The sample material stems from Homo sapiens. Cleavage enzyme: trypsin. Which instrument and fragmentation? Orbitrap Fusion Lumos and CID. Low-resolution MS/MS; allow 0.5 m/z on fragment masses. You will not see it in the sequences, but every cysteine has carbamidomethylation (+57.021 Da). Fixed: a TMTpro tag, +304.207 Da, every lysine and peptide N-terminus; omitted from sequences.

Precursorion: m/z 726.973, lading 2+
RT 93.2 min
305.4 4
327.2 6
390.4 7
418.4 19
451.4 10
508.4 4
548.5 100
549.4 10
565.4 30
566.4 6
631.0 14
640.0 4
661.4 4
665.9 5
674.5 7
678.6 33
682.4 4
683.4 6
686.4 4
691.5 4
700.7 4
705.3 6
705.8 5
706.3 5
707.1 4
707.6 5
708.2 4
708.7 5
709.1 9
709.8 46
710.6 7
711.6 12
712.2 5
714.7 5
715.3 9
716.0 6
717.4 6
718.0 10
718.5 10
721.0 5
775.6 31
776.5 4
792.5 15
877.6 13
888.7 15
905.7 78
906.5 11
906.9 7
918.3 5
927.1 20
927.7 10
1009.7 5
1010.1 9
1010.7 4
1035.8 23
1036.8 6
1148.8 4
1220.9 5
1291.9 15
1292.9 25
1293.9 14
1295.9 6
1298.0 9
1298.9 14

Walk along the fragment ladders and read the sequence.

The neutral mass of the precursor (m/z 726.973, 2+) is 1451.931 Da.

Stepping through the y ions from the C-terminus, beginning from water plus a proton (19.018):
y1 451.4: +432.4 = K(+304.21)
y2 548.5: +97.1 = P
y3 661.4: +112.9 = L/I
y ion 775.6: +114.2 = a mass that would fit N, or G + G
y ion 888.7: +113.1 = L/I
y ion 1035.8: +147.1 = F
From the final y ion to the full peptide (MH+): 417.1 = L/I with the terminal +304.21

b series from the N-terminal end, starting value H+ (1.007):
b1 418.4: +417.4 = L/I with the terminal +304.21
b2 565.4: +147.0 = F
b3 678.6: +113.2 = L/I
b ion 792.5: +113.9 = a mass that would fit N, or G + G
b ion 905.7: +113.2 = L/I
From the last b ion up to MH+ less water: 529.2 = maybe K(+304.21) + P; order not shown

That gives LFL{113.9}LPK; these steps do not settle the rest. Read L as L or I.

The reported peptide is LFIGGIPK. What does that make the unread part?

113.9 = GG (calculated 114.043)
Total: 1451.936 Da calculated, 1451.931 Da from the precursor.

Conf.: secure
Fragment matches:
mz,ion
390.4,a1
418.4,b1
451.4,y1
548.5,y2
549.4,y2 M+1
565.4,b2
566.4,b2 M+1
661.4,y3
678.6,b3
707.6,a4
718.0,p-H2O 2+
775.6,y5
776.5,y5 M+1
792.5,b5
877.6,a6
888.7,y6
905.7,b6
906.5,b6 M+1
1035.8,y7
1036.8,y7 M+1